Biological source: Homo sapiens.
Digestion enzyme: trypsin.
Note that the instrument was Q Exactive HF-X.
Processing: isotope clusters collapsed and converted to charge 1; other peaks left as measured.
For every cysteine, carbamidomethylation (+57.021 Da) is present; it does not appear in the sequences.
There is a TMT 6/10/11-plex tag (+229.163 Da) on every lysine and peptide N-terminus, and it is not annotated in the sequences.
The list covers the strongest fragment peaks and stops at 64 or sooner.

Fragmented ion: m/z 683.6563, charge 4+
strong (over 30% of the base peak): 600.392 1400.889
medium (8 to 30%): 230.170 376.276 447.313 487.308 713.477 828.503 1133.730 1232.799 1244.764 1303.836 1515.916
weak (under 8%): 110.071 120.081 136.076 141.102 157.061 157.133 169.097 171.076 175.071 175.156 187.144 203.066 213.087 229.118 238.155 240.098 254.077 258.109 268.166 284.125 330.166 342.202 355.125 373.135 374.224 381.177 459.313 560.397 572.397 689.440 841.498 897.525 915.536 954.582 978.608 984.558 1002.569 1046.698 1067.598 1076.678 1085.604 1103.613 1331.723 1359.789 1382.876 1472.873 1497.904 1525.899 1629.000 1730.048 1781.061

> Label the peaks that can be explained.
| m/z | ion |
|---|---|
| 141.102 | int. PA-28 |
| 157.061 | int. SS-18 |
| 169.097 | int. PA |
| 175.071 | int. SS |
| 203.066 | int. DS |
| 213.087 | int. DP |
| 229.118 | int. ID |
| 230.170 | whole tag |
| 268.166 | int. PAV |
| 284.125 | int. DPA |
| 330.166 | int. TID |
| 342.202 | int. LID |
| 374.224 | b2 |
| 376.276 | y1 |
| 447.313 | y2 |
| 459.313 | a3 |
| 487.308 | b3 |
| 560.397 | y3 |
| 572.397 | a4 |
| 600.392 | b4 |
| 689.440 | y4 |
| 713.477 | b5 |
| 828.503 | b6 |
| 841.498 | int. PAVSKE |
| 897.525 | b7-18 |
| 915.536 | b7 |
| 984.558 | b8-18 |
| 1002.569 | b8 |
| 1046.698 | y5 |
| 1085.604 | b9-18 |
| 1103.613 | b9 |
| 1133.730 | y6 |
| 1232.799 | y7 |
| 1303.836 | y8 |
| 1331.723 | b11 |
| 1382.876 | y9-18 |
| 1400.889 | y9 |
| 1497.904 | y10-18 |
| 1515.916 | y10 |
| 1629.000 | y11 |
| 1730.048 | y12 |

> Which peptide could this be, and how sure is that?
{"GSLLIDSSTIDPAVSKELAK": "99%"}

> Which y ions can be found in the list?
y1, y2, y3, y4, y5, y6, y7, y8, y9, y10, y11 and y12.

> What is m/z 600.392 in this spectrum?
The signal at m/z 600.392 corresponds to b4, namely the first 4 residues (GSLL), charge 1+.

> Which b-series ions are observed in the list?
b2, b3, b4, b5, b6, b7, b8, b9 and b11.

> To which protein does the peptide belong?
3-hydroxyisobutyrate dehydrogenase, mitochondrial (HIBADH, P31937), residues 126 to 145.